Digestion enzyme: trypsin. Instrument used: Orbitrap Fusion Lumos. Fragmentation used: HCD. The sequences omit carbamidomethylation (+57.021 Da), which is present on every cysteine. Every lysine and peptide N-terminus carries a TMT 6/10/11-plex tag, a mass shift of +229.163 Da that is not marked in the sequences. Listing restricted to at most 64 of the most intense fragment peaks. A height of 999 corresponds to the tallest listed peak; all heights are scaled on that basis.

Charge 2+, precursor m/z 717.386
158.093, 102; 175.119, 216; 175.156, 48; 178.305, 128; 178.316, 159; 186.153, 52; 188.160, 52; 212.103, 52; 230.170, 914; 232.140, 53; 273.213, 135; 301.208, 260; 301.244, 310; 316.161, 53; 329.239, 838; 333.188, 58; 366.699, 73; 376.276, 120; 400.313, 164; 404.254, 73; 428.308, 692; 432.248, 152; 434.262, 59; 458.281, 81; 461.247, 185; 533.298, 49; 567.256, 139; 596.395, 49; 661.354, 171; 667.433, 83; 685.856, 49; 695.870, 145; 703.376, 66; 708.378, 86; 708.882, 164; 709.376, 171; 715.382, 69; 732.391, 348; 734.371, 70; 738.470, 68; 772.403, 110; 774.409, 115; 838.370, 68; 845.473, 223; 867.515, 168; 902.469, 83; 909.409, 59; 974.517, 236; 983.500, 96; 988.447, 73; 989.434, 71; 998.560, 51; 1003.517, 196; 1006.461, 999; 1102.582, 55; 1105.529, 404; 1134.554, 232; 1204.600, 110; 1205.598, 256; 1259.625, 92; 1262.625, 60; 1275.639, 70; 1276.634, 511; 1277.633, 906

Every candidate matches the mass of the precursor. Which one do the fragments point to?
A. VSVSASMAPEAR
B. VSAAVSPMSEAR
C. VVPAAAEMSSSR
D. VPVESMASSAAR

Option C.

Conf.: confident, 99%
Matched peaks: 158.093 (y1-NH3+), 175.119 (y1+), 230.170 (whole tag), 301.244 (a1+), 329.239 (b1+), 400.313 (a2+), 428.308 (b2+), 567.256 (y5+), 596.395 (b4+), 667.433 (b5+), 708.378 (parent-H2O++), 738.470 (b6+), 838.370 (y8+), 867.515 (b7+), 909.409 (y9+), 988.447 (y10-H2O+), 989.434 (y10-NH3+), 998.560 (b8+), 1006.461 (y10+), 1105.529 (y11+)
Likely co-fragmented peptide: AMTQALEQTGR (2+, m/z 717.89): 232.140 (y2+), 333.188 (y3+), 432.248 (b2+), 461.247 (y4+), 533.298 (b3+), 661.354 (b4+), 703.376 (y6+), 732.391 (b5+), 774.409 (y7+), 845.473 (b6+), 902.469 (y8+), 974.517 (b7+), 1003.517 (y9+), 1102.582 (b8+), 1134.554 (y10+)